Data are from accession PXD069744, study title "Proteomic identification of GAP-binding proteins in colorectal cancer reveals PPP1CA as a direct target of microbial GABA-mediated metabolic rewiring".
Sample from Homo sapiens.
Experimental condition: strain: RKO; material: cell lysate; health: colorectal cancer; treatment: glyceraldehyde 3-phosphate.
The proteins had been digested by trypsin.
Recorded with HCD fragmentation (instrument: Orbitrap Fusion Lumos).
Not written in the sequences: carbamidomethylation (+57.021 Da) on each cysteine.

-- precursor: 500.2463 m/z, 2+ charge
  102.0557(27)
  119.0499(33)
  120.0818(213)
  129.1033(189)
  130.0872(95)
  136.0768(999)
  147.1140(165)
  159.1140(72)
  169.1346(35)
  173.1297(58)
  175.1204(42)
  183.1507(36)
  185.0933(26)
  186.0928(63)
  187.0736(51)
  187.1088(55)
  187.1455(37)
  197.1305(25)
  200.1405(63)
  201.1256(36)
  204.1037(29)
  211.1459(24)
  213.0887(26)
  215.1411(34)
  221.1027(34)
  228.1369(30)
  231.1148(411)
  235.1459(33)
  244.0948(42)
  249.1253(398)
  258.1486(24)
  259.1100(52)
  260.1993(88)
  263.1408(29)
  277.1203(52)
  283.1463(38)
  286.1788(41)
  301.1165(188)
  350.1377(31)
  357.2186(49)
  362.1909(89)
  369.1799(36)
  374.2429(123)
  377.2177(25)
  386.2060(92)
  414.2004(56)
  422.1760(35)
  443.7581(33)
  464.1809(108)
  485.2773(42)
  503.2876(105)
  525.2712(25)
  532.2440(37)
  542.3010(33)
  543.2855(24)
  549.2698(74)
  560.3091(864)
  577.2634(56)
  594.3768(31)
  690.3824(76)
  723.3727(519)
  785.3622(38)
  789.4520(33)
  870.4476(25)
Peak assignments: 102.0557: a1; 120.0818: Imm-F; 129.1033: y1-18; 130.0872: y1-17; 136.0768: Imm-Y; 147.1140: y1; 187.0736: int GE; 200.1405: int NI-28; 228.1369: int NI; 244.0948: int EN; 249.1253: a2; 259.1100: b2-18; 260.1993: y2; 277.1203: b2; 301.1165: int GEN; 350.1377: int YGE; 357.2186: y3-17; 362.1909: y6(2+); 374.2429: y3; 414.2004: int GENI; 422.1760: b3-18; 464.1809: int YGEN; 485.2773: y4-18; 503.2876: y4; 542.3010: y5-18; 543.2855: y5-17; 560.3091: y5; 723.3727: y6; 870.4476: y7
Interpretation: EFYGENIK (99%)
Theoretical neutral mass: 998.4709 Da
Error: +7.1 ppm
Share of listed intensity explained: 73%
Protein: Aldehyde dehydrogenase family 3 member A2 (ALDH3A2, P51648)
Residues: 267-274
Taxon: Homo sapiens
Residues whose order the peaks leave open: none